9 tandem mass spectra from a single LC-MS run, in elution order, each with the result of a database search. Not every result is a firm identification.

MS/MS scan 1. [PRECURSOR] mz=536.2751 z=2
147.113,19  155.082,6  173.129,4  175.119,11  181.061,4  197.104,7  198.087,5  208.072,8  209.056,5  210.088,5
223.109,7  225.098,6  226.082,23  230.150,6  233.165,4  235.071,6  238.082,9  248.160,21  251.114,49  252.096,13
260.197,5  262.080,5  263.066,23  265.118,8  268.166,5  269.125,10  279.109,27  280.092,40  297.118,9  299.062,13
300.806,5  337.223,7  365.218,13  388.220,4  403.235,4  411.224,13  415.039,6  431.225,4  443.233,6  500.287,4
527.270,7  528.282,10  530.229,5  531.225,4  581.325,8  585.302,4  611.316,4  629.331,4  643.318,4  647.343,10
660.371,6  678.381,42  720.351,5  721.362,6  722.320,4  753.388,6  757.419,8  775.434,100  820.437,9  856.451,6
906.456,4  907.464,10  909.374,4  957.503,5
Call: N(-17.03)QAPPGLYTK
Reliability: tentative
Other contenders: NQ(-17.03)APPGLYTK (doubtful)
The fragments leave the site open.
Peak assignments under the best match:
mz,ion
147.113,y_1
155.082,int(PG)
198.087,a_2
208.072,b_2-18
209.056,b_2-17
226.082,b_2
230.150,y_2-18
248.160,y_2
265.118,int(YT)
268.166,int(PGL)
269.125,a_3
279.109,b_3-18
280.092,b_3-17
297.118,b_3
365.218,int(PPGL)
388.220,y_7^2
411.224,y_3
431.225,int(PGLY)
527.270,precursor-18^2
528.282,int(PPGLY)
530.229,b_6-18
531.225,b_6-17
581.325,y_5
629.331,int(PPGLYT)
643.318,b_7-18
660.371,y_6-18
678.381,y_6
757.419,y_7-18
775.434,y_7
957.503,y_9-17

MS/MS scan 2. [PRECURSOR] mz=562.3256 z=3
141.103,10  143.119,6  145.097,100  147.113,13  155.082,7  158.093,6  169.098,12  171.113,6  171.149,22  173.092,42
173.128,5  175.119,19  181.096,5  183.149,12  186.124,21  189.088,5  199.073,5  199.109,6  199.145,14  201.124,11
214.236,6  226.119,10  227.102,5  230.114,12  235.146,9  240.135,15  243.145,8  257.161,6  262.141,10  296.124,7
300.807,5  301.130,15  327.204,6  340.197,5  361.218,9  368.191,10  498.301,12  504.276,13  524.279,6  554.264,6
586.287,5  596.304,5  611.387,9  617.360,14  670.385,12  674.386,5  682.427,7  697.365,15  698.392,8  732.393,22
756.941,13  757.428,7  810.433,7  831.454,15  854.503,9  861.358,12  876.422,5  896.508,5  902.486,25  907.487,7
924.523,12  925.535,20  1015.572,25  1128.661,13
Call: TAGAAK(+57.02)IIAVDINKDK
Reliability: leaning
Other contenders: none found
Peak assignments:
mz,ion
143.119,int(AV-28)
145.097,a_2
147.113,y_1
155.082,b_2-18
171.113,int(AV)
173.092,b_2
230.114,b_3
243.145,int(NK)
257.161,int(AK(+57.02))
262.141,y_2
504.276,y_4
617.360,y_5
670.385,b_7
732.393,y_6
756.941,y_14^2
831.454,y_7
854.503,b_9
902.486,y_8
1015.572,y_9
1128.661,y_10

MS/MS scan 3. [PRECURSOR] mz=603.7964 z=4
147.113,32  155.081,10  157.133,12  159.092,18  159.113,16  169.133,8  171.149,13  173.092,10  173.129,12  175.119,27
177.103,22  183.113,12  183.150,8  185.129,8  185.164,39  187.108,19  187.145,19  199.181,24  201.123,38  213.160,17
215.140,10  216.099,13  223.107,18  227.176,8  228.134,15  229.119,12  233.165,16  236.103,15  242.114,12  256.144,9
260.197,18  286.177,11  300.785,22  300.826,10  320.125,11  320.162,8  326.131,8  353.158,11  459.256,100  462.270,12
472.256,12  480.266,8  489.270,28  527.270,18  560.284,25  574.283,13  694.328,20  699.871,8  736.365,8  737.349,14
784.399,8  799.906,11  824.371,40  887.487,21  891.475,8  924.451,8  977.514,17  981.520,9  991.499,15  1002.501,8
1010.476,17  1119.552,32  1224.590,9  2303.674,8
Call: DIRH(+57.02)DPSLQPWSVSYDPGSAK
Reliability: leaning
Other contenders: none found
Peak assignments:
mz,ion
147.113,y_1
159.092,imm. W
173.092,y_4-17^2
201.123,a_2
216.099,int(GSA)
229.119,b_2
242.114,int(PGS)
459.256,y_5
560.284,b_9^2
574.283,y_6
694.328,b_5
736.365,b_12-18^2
737.349,y_7
824.371,y_8
991.499,b_8
1010.476,y_10
1119.552,b_9

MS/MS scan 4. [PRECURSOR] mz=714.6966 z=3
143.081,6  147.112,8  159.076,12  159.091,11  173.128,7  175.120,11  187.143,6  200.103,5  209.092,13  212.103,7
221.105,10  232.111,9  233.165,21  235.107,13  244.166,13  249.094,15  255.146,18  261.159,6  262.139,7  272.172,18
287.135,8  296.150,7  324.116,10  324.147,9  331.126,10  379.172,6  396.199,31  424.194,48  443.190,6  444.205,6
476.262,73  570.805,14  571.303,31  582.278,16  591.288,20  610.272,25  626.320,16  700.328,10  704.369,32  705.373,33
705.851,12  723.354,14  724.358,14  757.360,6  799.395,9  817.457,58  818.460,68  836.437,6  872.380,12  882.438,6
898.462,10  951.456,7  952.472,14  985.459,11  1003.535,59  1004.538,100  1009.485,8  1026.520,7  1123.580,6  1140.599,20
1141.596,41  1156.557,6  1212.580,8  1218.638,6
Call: SELETRSAQHWLLDGFPR
Reliability: fairly confident
Other contenders: none found
Molecular formula: C95H144N28O29
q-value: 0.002
Protein's organism: Rattus norvegicus
Cleavage: one end was not made by the enzyme
Order taken from the database: S1-Q9, G15-F16
Peak assignments:
mz,ion
159.091,imm. W
175.120,y_1
255.146,y_2-17
272.172,y_2
287.135,int(SAQ)
296.150,y_5^2
424.194,int(SAQH)
476.262,y_4
570.805,y_9^2
591.288,y_5
626.320,y_10-17^2
704.369,y_6
817.457,y_7
898.462,y_15-17^2
985.459,b_9-17
1003.535,y_8
1123.580,y_9-17
1140.599,y_9

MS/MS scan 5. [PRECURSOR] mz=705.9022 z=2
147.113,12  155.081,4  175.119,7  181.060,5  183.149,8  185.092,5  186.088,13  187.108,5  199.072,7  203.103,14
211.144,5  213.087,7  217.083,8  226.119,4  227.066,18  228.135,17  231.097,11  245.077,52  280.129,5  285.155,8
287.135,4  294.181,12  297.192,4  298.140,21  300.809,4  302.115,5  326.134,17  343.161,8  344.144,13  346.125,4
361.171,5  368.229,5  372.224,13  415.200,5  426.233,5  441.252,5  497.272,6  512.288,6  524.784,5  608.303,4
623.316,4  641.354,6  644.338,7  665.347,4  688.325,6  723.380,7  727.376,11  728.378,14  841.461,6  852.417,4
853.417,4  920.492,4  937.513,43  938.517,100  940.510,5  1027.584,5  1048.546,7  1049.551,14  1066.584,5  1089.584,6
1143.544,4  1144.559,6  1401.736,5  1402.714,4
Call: not identified

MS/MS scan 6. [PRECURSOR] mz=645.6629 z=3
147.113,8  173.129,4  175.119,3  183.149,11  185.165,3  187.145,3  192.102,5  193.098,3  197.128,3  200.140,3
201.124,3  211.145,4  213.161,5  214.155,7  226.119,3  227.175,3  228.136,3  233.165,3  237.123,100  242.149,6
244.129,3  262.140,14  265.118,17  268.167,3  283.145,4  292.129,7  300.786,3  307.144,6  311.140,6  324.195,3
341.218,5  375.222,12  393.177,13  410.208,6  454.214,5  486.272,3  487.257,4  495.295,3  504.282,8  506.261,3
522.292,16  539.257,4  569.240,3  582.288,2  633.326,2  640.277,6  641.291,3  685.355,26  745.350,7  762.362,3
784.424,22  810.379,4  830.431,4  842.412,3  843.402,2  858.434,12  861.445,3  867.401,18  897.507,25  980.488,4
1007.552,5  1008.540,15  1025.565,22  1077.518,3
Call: NLD(-18.01)KEYLPIGGLADFC(+57.02)K
Reliability: leaning
Other contenders: NLDKE(-18.01)YLPIGGLADFC(+57.02)K (doubtful)
The fragments leave the site open.
Peak assignments under the best match:
mz,ion
147.113,y_1
200.140,a_2
228.136,b_2
307.144,y_2
454.214,y_3
569.240,y_4
582.288,b_5
640.277,y_5
745.350,b_6
810.379,y_7
858.434,b_7
867.401,y_8
980.488,y_9

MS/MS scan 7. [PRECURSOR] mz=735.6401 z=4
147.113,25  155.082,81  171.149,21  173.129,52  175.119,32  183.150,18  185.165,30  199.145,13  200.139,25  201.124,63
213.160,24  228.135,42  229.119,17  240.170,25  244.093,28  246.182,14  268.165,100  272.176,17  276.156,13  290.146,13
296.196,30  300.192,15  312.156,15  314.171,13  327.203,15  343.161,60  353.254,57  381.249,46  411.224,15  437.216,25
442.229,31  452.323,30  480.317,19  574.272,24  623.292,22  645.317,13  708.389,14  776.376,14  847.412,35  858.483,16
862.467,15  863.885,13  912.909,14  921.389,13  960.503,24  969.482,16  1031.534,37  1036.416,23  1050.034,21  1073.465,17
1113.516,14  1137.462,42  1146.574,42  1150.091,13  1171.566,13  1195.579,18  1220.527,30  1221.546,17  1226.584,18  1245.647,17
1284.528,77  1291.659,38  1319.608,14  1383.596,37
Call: ISIVVETVYTHVLH(+57.02)PYPTQITQSEK
Reliability: doubtful
Other contenders: ISIVVETVYTH(+57.02)VLHPYPTQITQSEK (doubtful)
The fragments leave the site open.
Peak assignments under the best match:
mz,ion
147.113,y_1
173.129,a_2
201.124,b_2
276.156,y_2
296.196,b_3-18
1031.534,y_9
1050.034,y_17^2
1150.091,y_19^2
1291.659,y_11

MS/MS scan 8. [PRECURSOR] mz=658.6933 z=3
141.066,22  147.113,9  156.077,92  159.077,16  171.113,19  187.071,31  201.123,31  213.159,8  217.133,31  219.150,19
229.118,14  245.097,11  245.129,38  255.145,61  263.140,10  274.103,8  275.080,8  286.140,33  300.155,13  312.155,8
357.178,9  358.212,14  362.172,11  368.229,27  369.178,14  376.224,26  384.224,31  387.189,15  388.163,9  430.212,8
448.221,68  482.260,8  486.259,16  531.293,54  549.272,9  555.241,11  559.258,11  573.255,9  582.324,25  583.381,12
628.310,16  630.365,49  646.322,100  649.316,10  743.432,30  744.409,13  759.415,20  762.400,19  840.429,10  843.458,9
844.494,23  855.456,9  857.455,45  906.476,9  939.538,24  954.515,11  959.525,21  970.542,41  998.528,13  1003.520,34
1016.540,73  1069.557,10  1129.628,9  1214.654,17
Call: KLVELC(+57.02)NLPFLPTPM(+15.99)GK picked at isotope +1
Reliability: fairly confident
Other contenders: none found
Molecular formula: C90H149N21O24S2
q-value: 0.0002
Protein's organism: Rattus norvegicus
Order taken from the database: K1-L5, C6-N7, P14-G16
Peak assignments:
mz,ion
147.113,y_1
358.212,int(LPF)
384.224,y_4-64
388.163,int(LC(+57.02)N)
430.212,y_4-18
448.221,y_4
549.272,y_5
582.324,y_6-64
583.381,b_5
628.310,y_6-18
646.322,y_6
759.415,y_7
840.429,b_7-17
857.455,b_7
906.476,y_8
970.542,b_8
1003.520,y_9
1214.654,b_10

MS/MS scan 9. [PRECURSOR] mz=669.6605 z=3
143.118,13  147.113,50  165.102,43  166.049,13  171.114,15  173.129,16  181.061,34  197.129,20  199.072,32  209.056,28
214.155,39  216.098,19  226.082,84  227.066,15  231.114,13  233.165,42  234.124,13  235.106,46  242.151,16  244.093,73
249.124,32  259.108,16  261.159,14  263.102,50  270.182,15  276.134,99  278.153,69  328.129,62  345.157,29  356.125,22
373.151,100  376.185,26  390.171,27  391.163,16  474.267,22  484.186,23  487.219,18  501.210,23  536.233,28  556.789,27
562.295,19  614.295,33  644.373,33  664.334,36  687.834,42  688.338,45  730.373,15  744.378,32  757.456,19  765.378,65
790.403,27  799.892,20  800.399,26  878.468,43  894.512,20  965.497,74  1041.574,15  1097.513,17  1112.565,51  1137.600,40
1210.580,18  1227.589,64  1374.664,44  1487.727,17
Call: ENFQIFDFSLTKEEMK picked at isotope +1
Reliability: confident
Other contenders: none found
Molecular formula: C91H136N20O29S
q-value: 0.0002
Protein's organism: Rattus norvegicus
Order taken from the database: E1-N2
Peak assignments:
mz,ion
147.113,y_1
214.155,int(QI-28)
216.098,a_2
226.082,b_2-18
227.066,b_2-17
233.165,int(IF-28)
235.106,int(FS)
242.151,int(QI)
244.093,b_2
261.159,int(IF)
263.102,int(FD)
276.134,int(FQ)
278.153,y_2
373.151,b_3-18
376.185,int(IFD)
390.171,y_3-17
391.163,b_3
501.210,b_4-18
536.233,y_4
556.789,y_9^2
614.295,y_10^2
664.334,y_5
687.834,y_11^2
688.338,y_11^2 M+1
744.378,y_12^2
765.378,y_6
799.892,y_13-17^2
800.399,b_13^2
878.468,y_7
965.497,y_8
1112.565,y_9
1210.580,y_10-17
1227.589,y_10
1374.664,y_11
1487.727,y_12

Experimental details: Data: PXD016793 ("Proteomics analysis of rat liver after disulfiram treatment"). organism=Rattus norvegicus. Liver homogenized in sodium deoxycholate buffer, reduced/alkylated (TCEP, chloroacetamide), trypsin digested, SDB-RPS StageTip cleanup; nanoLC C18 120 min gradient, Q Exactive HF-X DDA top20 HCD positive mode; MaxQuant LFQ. Sample details: strain: Sprague-Dawley; material: liver; treatment: none (standard diet alone); dose: 0 mg/kg body weight; medium: standard diet; time: 12 weeks. The peptides result from digestion with trypsin. The data were collected using HCD fragmentation.